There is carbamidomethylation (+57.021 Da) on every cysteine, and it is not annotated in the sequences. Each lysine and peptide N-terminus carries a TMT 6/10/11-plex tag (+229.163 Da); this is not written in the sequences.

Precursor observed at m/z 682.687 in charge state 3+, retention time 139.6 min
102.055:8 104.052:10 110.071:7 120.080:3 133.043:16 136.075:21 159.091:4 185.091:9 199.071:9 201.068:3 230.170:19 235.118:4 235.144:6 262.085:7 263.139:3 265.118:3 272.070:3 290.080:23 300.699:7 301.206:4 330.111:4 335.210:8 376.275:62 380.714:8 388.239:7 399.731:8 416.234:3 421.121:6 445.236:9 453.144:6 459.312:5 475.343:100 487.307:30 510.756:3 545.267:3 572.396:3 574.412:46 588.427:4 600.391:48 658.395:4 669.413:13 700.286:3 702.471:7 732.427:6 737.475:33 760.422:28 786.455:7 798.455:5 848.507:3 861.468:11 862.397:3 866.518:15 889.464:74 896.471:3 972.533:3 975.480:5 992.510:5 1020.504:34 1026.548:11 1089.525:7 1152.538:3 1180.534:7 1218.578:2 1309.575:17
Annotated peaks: 102.055: immonium E | 104.052: immonium M | 133.043: immonium C(cam) | 136.075: immonium Y | 230.170: tag ion | 235.144: internal-YV-CO | 262.085: internal-CE-CO | 263.139: internal-YV | 272.070: internal-CE-H2O | 290.080: internal-CE | 301.206: b1+ | 376.275: y1+ | 388.239: b2+ | 421.121: internal-CEM | 453.144: internal-CEY | 459.312: a3+ | 475.343: y2+ | 487.307: b3+ | 572.396: a4+ | 574.412: y3+ | 600.391: b4+ | 732.427: a5+ | 737.475: y4+ | 760.422: b5+ | 848.507: y5-H2O+ | 861.468: a6+ | 866.518: y5+ | 889.464: b6+ | 992.510: a7+ | 1020.504: b7+ | 1026.548: y6+ | 1152.538: a8+ | 1180.534: b8+ | 1309.575: b9+
Putative peptide: ASVLCEMCEYVVK
Probability correct: 99%
Calculated monoisotopic mass: 2045.0401 Da
Explained intensity: 81%
Bond coverage: 12 of 12
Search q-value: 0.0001
Source protein: Prosaposin (PSAP, A0ABI7YHN0)
Organism: Felis catus
Observed mass: 2045.039 Da
Order taken from the database: none

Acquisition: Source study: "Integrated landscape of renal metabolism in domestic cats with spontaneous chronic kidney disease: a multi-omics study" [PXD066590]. Source organism: Felis catus. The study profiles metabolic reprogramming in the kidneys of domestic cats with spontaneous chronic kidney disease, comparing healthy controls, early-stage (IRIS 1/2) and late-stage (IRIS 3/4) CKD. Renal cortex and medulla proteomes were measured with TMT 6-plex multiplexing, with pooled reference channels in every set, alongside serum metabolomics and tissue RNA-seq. Sample conditions: material: kidney medulla. The enzyme used for digestion was trypsin. Instrument for these spectra: Orbitrap Fusion Lumos.